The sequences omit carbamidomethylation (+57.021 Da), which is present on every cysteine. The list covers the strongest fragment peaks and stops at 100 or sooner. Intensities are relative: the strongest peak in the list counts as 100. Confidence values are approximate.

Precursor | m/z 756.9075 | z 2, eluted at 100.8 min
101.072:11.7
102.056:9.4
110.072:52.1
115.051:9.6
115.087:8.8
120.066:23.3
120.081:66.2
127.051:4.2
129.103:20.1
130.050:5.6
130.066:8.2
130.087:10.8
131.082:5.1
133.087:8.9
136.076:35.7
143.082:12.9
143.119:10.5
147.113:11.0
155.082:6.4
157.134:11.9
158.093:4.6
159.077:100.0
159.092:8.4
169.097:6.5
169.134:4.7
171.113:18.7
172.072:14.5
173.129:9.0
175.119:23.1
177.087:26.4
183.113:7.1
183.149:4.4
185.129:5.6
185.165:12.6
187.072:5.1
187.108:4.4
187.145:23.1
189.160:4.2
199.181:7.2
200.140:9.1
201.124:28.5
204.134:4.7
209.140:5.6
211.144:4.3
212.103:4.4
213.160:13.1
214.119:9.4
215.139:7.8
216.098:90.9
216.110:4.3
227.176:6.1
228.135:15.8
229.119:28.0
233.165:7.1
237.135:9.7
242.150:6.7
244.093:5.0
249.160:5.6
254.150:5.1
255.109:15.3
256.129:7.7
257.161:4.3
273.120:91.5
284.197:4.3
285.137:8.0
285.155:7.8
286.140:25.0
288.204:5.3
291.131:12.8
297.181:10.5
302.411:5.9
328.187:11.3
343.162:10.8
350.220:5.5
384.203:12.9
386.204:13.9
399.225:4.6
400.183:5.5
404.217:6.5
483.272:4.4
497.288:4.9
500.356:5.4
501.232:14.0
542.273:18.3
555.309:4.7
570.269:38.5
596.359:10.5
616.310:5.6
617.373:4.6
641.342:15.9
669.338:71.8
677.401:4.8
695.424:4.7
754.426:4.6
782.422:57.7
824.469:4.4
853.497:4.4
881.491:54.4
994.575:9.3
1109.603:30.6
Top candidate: ADVFHVLVIDLGGGT
Reliability: very high
Mods: none
Formula: C69H109N17O21
Error: +1.4 ppm
Intensity explained: 71%
Backbone bonds with an ion: 11 of 14
Protein match: Heat shock 70 kDa protein 13 (HSPA13, P48723)
Measured neutral mass: 1511.800 Da
Cleavage: one end was not made by the enzyme
Order not fixed by the main ion series: A1-D2, F4-H5
Fragment ions:
102.056,y(1)-18
110.072,imm. H
115.051,int(GG)
120.066,y(1)
120.081,imm. F
143.119,int(LG-28)
159.077,a(2)
171.113,int(LG)
172.072,int(GGG)
177.087,y(2)
185.165,int(VL-28)
187.072,b(2)
201.124,int(ID-28)
209.140,int(HV-28)
213.160,int(VL)
216.098,y(3)-18
228.135,int(LGG)
229.119,int(ID)
237.135,int(HV)
273.120,y(4)-18
285.137,int(FH)
285.155,int(LGGG)
286.140,b(3)
291.131,y(4)
328.187,int(VID)
343.162,int(DLGG)
350.220,int(HVL)
384.203,int(VFH)
386.204,y(5)-18
399.225,int(IDLG)
404.217,y(5)
483.272,int(VFHV)
497.288,int(FHVL)
501.232,y(6)-18
542.273,a(5)
555.309,b(10)^2+
570.269,b(5)
641.342,a(6)
669.338,b(6)
754.426,a(7)
782.422,b(7)
853.497,a(8)
881.491,b(8)
994.575,b(9)
1109.603,b(10)

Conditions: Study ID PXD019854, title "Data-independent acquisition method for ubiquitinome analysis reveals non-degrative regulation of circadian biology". In terms of species, the sample is from Homo sapiens. Experimental condition: strain: U2OS; material: cells; treatment: MG132 (proteasome inhibitor); dose: 10 µM; time: 4 h; medium: DMEM with 10% fetal bovine serum; extract: diGly (K-ε-GG) antibody enrichment; fraction: pool P2. Enzyme used for proteolysis: trypsin. The instrument was Q Exactive, and the fragmentation method was HCD.